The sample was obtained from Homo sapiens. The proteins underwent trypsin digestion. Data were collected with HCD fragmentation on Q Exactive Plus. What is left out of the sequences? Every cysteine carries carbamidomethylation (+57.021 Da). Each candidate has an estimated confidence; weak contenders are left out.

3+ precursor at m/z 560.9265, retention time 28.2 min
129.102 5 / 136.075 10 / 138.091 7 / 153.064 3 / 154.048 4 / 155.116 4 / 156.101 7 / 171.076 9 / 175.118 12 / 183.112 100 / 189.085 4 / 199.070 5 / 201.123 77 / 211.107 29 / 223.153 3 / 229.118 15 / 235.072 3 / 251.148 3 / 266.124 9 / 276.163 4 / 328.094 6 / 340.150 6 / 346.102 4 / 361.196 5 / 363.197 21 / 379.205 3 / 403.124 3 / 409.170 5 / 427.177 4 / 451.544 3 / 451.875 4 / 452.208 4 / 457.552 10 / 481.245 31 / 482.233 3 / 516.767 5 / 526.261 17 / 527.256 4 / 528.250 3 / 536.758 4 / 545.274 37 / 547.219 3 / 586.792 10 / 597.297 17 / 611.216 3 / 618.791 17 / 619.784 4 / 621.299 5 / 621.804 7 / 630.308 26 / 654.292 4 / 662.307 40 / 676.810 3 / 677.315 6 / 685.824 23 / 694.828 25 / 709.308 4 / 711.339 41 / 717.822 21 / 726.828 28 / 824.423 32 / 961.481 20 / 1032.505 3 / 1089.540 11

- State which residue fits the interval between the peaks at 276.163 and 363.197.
  Spacing 87.034 -> serine (S), residue mass 87.032.

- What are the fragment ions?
  175.118 = y1 +R | 276.163 = y2 +T | 363.197 = y3 +S | 526.261 = y4 +Y | 597.297 = y5 +A | 711.339 = y6 +N | 824.423 = y7 +L | 961.481 = y8 +H | 481.245 = y8²⁺ | 516.767 = y9²⁺ +A | 1089.540 = y10 +G | 545.274 = y10²⁺ | 618.791 = y11²⁺ +M[Oxidation] | 662.307 = y12²⁺ +S | 726.828 = y13²⁺ +E | 229.118 = b2 +EV | 536.758 = y10-NH3²⁺ | 586.792 = y11-CH4SO²⁺ | 630.308 = y12-CH4SO²⁺ | 694.828 = y13-CH4SO²⁺ | 717.822 = y13-H2O²⁺ | 211.107 = b2-H2O | 340.150 = b3-H2O | 427.177 = b4-H2O | 201.123 = a2 | 171.076 = int ST-H2O | 189.085 = int ST | 223.153 = int HL-CO | 235.072 = int SM[Oxidation] | 251.148 = int HL | 266.124 = int GAH | 379.205 = int GAHL | 136.075 = immonium Y

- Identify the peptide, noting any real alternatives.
  EVESM[Oxidation]GAHLNAYSTR (0.99)

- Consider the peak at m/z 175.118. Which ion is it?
  Ion: y1. m/z: 175.118. Corresponds to the last residue (R), charge 1+.

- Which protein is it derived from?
  Cytochrome b-c1 complex subunit 1, mitochondrial (UQCRC1, P31930), residues 112 to 126.

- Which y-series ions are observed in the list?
  y1, y2, y3, y4, y5, y6, y7, y8, y9, y10, y11, y12 and y13.